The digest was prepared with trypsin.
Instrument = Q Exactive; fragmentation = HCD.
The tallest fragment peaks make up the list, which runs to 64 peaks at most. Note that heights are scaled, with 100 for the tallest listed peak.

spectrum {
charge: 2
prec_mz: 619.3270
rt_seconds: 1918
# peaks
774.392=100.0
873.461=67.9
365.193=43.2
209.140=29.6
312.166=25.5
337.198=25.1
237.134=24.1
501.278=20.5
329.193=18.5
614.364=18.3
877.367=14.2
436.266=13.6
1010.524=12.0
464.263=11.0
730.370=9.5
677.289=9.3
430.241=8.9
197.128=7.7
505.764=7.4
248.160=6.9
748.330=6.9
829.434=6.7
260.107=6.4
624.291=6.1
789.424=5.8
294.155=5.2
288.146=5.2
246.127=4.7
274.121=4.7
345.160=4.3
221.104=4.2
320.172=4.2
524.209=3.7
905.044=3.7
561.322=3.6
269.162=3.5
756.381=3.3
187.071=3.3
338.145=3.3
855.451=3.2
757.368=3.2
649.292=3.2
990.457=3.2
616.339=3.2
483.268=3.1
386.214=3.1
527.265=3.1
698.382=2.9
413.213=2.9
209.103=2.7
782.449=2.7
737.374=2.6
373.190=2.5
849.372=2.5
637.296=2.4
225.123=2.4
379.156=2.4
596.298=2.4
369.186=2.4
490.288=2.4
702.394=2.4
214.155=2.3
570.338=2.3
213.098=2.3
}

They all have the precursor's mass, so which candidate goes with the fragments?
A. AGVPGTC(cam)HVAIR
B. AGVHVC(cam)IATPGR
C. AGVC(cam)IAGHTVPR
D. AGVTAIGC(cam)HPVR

The answer is B.

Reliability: 0.99
Annotation:
| m/z | ion |
|---|---|
| 209.140 | internal-VH-CO |
| 237.134 | internal-VH |
| 246.127 | internal-C(cam)I-CO |
| 260.107 | internal-VC(cam) |
| 274.121 | internal-C(cam)I |
| 294.155 | internal-GVH |
| 312.166 | y3-NH3 |
| 329.193 | y3 |
| 337.198 | a4 |
| 345.160 | internal-C(cam)IA |
| 365.193 | b4 |
| 373.190 | internal-VC(cam)I |
| 413.213 | y4-NH3 |
| 430.241 | y4 |
| 436.266 | a5 |
| 464.263 | b5 |
| 483.268 | y5-H2O |
| 501.278 | y5 |
| 505.764 | y9^2+ |
| 596.298 | a6 |
| 614.364 | y6 |
| 624.291 | b6 |
| 737.374 | b7 |
| 756.381 | y7-H2O |
| 757.368 | y7-NH3 |
| 774.392 | y7 |
| 855.451 | y8-H2O |
| 873.461 | y8 |
| 1010.524 | y9 |